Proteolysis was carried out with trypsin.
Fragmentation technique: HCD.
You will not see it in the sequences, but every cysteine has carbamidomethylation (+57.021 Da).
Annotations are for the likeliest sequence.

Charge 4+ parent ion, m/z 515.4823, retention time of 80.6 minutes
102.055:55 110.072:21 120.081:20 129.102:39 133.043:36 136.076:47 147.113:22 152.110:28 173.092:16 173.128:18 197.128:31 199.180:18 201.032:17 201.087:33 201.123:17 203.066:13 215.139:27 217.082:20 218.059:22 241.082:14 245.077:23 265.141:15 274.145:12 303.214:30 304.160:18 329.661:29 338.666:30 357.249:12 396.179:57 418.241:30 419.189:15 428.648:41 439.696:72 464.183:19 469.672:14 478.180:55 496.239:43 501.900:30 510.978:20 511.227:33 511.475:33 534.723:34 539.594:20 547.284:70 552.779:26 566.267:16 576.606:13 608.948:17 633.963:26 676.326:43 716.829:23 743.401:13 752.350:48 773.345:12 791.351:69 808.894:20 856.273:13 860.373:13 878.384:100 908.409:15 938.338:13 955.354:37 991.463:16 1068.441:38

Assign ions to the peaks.
y1 = 147.113; y2 = 303.214; y2^2 = 152.110; y3 = 418.241; y4 = 547.284; y4^2 = 274.145; y5 = 676.326; y5^2 = 338.666; y6 = 791.351; y6^2 = 396.179; y7 = 878.384; y7^2 = 439.696; y8 = 991.463; y8^2 = 496.239; y9^2 = 552.779; b2 = 218.059; b7^2 = 428.648; b8 = 955.354; b8^2 = 478.180; b9 = 1068.441; b9^2 = 534.723; y1-18 = 129.102; y4-18^2 = 265.141; y5-18^2 = 329.661; y6-18 = 773.345; y7-18 = 860.373; b8-17 = 938.338; b8-17^2 = 469.672; a1 = 133.043; prec-18^4 = 510.978; prec-17^4 = 511.227; internal LS-28 = 173.128; internal LS = 201.123; internal SN(deam) = 203.066; internal N(deam)E-28 = 217.082; internal N(deam)E = 245.077; immonium E = 102.055; immonium H = 110.072; prec-17^4+i = 511.475

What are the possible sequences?
CGQEEHDVLLSN(deam)EEDRK
Confidence in the match: 99%
Alternatives: none found

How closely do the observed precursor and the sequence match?
Expected m/z 515.4813; deviation +2.0 ppm.